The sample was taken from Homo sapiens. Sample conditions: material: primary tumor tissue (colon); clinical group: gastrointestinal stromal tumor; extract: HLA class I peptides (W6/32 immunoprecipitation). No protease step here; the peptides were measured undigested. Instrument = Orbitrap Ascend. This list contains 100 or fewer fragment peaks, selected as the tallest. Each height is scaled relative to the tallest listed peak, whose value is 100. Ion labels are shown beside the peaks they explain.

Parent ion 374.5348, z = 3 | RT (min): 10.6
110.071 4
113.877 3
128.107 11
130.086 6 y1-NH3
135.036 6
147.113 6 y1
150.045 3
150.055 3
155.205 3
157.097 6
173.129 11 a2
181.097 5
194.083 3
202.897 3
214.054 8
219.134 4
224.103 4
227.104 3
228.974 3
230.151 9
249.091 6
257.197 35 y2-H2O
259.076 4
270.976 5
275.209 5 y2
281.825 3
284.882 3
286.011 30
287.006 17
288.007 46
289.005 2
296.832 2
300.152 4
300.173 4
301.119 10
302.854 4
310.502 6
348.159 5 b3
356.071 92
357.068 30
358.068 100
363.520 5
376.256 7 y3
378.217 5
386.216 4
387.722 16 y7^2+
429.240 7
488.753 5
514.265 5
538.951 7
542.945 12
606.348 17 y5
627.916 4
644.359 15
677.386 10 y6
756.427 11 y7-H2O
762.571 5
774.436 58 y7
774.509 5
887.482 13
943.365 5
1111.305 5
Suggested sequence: VTM[Oxidation]PATETKK (99%)
Modifications: oxidation on M3
Molecular formula: C47H84N12O17S
Theoretical neutral mass: 1120.5798 Da
Mass error: +2.5 ppm
Explained intensity: 25%
Precursor neutral mass: 1120.583 Da